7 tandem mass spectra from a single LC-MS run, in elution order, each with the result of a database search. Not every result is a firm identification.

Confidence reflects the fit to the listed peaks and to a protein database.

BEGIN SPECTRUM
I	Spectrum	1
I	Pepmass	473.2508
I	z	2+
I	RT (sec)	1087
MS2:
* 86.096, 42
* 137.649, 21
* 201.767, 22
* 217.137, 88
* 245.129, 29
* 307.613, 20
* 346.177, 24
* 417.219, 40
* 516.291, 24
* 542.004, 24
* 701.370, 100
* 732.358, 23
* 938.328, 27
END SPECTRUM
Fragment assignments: 346.177 (y4), 417.219 (y5), 516.291 (y6), 701.370 (y8), 245.129 (b2), 217.137 (a2), 86.096 (immonium L/I)
Proposed sequence: MIGQVAGGGR - high

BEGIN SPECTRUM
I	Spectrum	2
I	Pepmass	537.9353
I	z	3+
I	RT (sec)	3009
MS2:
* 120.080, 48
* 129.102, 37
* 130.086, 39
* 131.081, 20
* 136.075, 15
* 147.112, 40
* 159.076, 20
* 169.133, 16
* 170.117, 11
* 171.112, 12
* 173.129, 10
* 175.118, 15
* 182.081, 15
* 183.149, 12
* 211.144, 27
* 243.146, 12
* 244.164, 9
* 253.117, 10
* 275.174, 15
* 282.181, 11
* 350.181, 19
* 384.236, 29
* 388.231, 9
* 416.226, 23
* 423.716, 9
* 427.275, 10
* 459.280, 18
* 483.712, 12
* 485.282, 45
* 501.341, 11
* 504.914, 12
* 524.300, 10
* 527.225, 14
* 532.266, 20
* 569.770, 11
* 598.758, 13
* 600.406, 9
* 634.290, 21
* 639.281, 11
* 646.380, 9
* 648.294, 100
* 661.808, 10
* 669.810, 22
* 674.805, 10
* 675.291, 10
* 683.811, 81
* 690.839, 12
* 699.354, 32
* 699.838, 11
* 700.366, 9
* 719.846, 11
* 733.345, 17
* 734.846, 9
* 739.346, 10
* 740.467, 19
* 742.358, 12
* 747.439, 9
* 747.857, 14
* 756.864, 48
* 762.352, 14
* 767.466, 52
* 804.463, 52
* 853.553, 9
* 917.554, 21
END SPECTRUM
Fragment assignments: 147.112 (y1), 646.380 (y6), 699.838 (y13(2+)), 756.864 (y14(2+)), 504.914 (y14(3+)), 129.102 (y1-18), 130.086 (y1-17), 690.839 (y13-18(2+)), 747.857 (y14-18(2+)), 532.266 (precursor-17(3+))
Proposed sequence: VNQIGSVTESIEAVK with a calcium ion in place of two protons (+37.947 Da) (unlocalised) - very low

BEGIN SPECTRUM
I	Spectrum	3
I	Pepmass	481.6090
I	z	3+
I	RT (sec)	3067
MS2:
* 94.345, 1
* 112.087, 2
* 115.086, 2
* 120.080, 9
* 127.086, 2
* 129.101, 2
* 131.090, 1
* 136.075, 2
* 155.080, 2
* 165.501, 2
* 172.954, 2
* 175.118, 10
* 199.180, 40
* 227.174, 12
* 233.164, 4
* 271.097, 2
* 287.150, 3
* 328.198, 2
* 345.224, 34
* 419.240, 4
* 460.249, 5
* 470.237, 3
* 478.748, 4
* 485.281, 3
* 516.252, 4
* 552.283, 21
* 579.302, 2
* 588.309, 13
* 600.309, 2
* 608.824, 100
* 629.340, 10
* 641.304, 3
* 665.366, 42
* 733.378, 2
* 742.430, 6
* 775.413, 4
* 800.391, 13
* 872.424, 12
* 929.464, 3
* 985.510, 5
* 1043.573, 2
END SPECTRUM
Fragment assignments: 175.118 (y1), 345.224 (y3), 460.249 (y4), 588.309 (y5), 800.391 (y7), 478.748 (y8(2+)), 552.283 (y9(2+)), 608.824 (y10(2+)), 665.366 (y11(2+)), 227.174 (b2), 328.198 (y3-17), 470.237 (y8-17(2+)), 600.309 (y10-17(2+)), 199.180 (a2), 516.252 (int FRPD), 112.087 (immonium R-17), 120.080 (immonium F)
Proposed sequence: ILLFRPDQN(+0.98)GLR - very high

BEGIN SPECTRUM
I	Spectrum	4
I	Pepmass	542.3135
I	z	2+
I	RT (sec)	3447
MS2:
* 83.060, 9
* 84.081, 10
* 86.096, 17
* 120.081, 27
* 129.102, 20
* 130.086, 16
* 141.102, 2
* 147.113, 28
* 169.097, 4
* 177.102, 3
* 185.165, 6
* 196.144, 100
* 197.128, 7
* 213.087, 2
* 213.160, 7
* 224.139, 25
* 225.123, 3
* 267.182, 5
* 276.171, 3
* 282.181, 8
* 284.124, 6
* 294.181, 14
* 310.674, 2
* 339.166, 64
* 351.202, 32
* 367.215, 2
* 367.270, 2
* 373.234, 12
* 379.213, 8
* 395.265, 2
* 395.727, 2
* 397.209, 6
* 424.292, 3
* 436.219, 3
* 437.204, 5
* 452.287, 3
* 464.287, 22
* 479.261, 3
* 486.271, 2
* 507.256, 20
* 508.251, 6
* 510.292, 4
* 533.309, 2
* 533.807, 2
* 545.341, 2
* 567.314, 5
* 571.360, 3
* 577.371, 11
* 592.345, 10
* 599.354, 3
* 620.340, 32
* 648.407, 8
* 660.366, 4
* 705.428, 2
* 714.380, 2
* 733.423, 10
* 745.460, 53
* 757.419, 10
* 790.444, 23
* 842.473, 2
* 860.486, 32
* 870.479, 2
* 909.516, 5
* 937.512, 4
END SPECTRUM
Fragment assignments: 147.113 (y1), 294.181 (y2), 351.202 (y3), 464.287 (y4), 577.371 (y5), 648.407 (y6), 745.460 (y7), 373.234 (y7(2+)), 842.473 (y8), 339.166 (b3), 436.219 (b4), 507.256 (b5), 620.340 (b6), 733.423 (b7), 790.444 (b8), 937.512 (b9), 129.102 (y1-18), 130.086 (y1-17), 276.171 (y2-18), 224.139 (b2-18), 225.123 (b2-17), 479.261 (a5), 592.345 (a6), 705.428 (a7), 909.516 (a9), 533.309 (precursor-18(2+)), 141.102 (int PA-28), 169.097 (int PA), 282.181 (int PAL), 395.265 (int PALL), 452.287 (int PALLG), 599.354 (int PALLGF), 84.081 (immonium K-17), 86.096 (immonium L/I), 120.081 (immonium F), 533.807 (precursor-18(2+) 13C)
Proposed sequence: QID(-18.01)PALLGFK - low

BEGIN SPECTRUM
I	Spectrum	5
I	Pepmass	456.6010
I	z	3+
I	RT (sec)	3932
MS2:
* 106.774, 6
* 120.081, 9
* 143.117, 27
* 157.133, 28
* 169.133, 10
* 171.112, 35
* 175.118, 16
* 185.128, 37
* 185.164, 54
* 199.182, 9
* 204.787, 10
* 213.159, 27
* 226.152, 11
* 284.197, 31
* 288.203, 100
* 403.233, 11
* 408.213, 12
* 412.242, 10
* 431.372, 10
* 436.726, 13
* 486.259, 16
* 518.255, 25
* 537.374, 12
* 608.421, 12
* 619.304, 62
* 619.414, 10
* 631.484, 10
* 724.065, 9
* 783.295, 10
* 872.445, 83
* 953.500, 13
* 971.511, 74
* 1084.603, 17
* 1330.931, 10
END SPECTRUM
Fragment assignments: 175.118 (y1), 288.203 (y2), 403.233 (y3), 518.255 (y4), 619.304 (y5), 408.213 (y7(2+)), 872.445 (y8), 436.726 (y8(2+)), 971.511 (y9), 486.259 (y9(2+)), 1084.603 (y10), 185.128 (b2), 284.197 (b3), 953.500 (y9-18), 157.133 (a2), 143.117 (int AV-28), 171.112 (int AV), 185.164 (int VL-28), 213.159 (int VL)
Proposed sequence: IAVLVGT(-18.01)ITDDLR - high

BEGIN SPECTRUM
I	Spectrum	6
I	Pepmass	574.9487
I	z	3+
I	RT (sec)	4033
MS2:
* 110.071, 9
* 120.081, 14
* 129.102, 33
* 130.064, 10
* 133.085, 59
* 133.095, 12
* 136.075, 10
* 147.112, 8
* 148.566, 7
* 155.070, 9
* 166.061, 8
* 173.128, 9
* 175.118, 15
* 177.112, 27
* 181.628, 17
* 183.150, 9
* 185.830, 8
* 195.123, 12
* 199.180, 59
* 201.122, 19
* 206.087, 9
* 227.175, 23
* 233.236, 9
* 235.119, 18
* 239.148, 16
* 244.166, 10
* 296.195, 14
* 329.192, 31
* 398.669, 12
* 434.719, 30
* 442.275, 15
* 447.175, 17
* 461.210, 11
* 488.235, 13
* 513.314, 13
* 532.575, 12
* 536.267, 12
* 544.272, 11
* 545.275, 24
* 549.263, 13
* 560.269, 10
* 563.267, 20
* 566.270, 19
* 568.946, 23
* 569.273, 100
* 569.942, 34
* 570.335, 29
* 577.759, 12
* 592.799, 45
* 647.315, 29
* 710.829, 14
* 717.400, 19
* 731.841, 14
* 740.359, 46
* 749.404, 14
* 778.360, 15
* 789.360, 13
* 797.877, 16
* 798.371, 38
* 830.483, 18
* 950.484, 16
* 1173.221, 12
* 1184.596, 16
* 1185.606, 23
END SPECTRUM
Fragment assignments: 175.118 (y1), 329.192 (y3), 442.275 (y4), 513.314 (y5), 570.335 (y6), 717.400 (y7), 830.483 (y8), 569.273 (y11(2+)), 647.315 (y13(2+)), 797.877 (y15(2+)), 740.359 (b7), 447.175 (b8(2+)), 560.269 (y11-18(2+)), 731.841 (y14-17(2+)), 789.360 (y15-17(2+)), 568.946 (precursor-18(3+)), 120.081 (immonium F)
Proposed sequence: KDWGVPGDLFGALPGR plus a calcium ion in place of two protons (+37.947 Da), site not determined - high

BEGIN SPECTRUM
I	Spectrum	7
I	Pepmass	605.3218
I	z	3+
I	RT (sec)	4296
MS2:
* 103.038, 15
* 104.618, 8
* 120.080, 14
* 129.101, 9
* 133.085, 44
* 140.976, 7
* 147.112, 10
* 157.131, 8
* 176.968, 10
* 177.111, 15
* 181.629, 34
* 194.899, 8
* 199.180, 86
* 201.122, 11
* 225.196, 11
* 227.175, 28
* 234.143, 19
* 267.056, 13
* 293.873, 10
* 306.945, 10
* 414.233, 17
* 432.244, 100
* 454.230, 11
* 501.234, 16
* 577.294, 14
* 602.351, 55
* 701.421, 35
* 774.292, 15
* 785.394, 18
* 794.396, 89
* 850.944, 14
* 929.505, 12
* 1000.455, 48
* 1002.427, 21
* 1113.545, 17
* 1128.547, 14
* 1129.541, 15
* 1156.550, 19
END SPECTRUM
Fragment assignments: 147.112 (y1), 234.143 (y2), 432.244 (y4), 602.351 (y6), 701.421 (y7), 794.396 (y15(2+)), 850.944 (y16(2+)), 227.175 (b2), 1000.455 (b9), 1113.545 (b10), 129.101 (y1-18), 414.233 (y4-18), 785.394 (y15-18(2+)), 199.180 (a2), 201.122 (int LS)
Proposed sequence: LLSSGELYDIVGIPTSK with a sodium ion in place of a proton (+21.982 Da) (unlocalised) - high

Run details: The analysed material came from Arabidopsis thaliana. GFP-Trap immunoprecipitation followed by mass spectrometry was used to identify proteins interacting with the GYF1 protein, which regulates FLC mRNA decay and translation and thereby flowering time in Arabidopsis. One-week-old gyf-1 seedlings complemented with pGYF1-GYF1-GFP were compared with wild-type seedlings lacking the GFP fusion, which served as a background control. The sample: material: seedlings; time: 1 week old; genotype: gyf-1 complemented with pGYF1-GYF1-GFP; treatment: GFP-Trap pull-down; extract: GFP-Trap immunoprecipitate, on-bead digest. Cleavage enzyme: trypsin. Mass spectrometer Orbitrap Eclipse, fragmentation HCD.